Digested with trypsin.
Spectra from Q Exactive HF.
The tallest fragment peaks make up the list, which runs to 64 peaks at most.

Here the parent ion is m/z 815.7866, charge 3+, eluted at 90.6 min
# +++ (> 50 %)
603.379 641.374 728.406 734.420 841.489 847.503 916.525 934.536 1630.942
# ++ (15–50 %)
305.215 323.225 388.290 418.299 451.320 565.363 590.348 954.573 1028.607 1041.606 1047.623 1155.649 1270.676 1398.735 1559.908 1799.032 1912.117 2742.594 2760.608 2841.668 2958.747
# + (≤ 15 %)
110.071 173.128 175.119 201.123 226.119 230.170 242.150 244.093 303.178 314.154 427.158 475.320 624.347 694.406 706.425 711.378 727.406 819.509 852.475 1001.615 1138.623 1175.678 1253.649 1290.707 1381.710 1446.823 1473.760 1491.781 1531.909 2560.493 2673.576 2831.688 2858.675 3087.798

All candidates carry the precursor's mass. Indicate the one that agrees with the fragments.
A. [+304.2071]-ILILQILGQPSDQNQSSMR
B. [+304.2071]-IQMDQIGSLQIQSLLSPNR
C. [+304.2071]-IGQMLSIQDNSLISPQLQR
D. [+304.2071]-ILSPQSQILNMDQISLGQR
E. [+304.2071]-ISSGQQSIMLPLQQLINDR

[+304.2071]-IGQMLSIQDNSLISPQLQR, candidate C. Looking at matched b and y ions, we get 2 for A, 4 for B, 20 for C, 3 for D and 5 for E.

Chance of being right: 99%
Marked peaks: int. LS-CO 173.13; y(1) 175.12; int. LS 201.12; int. PQ 226.12; int. IQ 242.15; int. QD 244.09; y(2) 303.18; intact tag 305.22; b(1) 418.30; b(2) 475.32; b(3) 603.38; y(5)-NH3 624.35; y(5) 641.37; a(4) 706.43; y(6)-NH3 711.38; y(6) 728.41; b(4) 734.42; a(5) 819.51; y(7) 841.49; b(5) 847.50; b(6)-H2O 916.53; b(6) 934.54; y(8) 954.57; y(9) 1041.61; b(7) 1047.62; y(10)-NH3 1138.62; y(10) 1155.65; b(8) 1175.68; y(11)-NH3 1253.65; y(11) 1270.68; b(9) 1290.71; y(12)-NH3 1381.71; y(12) 1398.74; b(11)-H2O 1473.76; b(11) 1491.78